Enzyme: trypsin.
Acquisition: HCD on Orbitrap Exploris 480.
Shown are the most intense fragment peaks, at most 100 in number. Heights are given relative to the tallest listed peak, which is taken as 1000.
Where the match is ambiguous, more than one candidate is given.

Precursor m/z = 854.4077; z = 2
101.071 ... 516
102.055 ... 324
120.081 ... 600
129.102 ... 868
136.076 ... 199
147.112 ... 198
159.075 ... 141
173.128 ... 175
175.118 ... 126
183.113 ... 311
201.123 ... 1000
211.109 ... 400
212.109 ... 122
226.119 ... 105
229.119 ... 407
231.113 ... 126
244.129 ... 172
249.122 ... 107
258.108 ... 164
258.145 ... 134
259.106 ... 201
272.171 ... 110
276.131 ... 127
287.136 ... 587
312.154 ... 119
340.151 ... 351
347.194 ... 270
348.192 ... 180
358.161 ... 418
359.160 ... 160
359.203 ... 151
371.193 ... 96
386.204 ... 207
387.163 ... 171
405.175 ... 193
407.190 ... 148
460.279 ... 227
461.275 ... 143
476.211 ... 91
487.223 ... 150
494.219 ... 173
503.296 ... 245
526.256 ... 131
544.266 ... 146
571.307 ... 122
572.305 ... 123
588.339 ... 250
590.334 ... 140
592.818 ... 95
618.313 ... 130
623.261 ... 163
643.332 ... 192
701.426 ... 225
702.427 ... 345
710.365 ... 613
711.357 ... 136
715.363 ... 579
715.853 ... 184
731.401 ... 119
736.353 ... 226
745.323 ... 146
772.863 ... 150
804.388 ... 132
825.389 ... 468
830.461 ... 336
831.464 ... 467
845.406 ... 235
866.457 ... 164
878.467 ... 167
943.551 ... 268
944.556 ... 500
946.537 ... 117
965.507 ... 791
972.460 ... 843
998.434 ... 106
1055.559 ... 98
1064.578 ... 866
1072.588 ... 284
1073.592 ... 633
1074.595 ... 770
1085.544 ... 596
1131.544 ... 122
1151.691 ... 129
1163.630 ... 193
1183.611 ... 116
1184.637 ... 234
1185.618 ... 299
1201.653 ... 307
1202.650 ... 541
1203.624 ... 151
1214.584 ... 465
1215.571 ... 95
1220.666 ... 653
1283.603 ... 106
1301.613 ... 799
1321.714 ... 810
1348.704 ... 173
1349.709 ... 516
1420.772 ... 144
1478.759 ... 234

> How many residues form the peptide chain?
Length: 14 residues.

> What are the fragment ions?
y1 +R (175.118); y2 +P (272.171); y3 +S (359.203); y6 +GFF (710.365); y7 +D (825.389); y8 +F (972.460); y9 +L (1085.544); y10 +E (1214.584); y11 +S (1301.613); y12^2 +K (715.363); y13^2 +D (772.863); b3 +YDK (407.190); b4 +S (494.219); b5 +E (623.261); b6 +L (736.353); b8 +FD (998.434); y11-H2O (1283.603); b4-H2O (476.211); prec-H2O^2 (845.406); imm E (102.055); imm F (120.081); imm Y (136.076)

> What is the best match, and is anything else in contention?
YDKSELFDGFFSPR
Probability correct: 99%
Next best: none
Likely interfering peptide: EVEFQELEIQLAEK [z=2] - y1 (147.112); b2 (229.119); y3 (347.194); b3 (358.161); y4 (460.279); y7 (830.461); y8 (943.551); y9 (1072.588)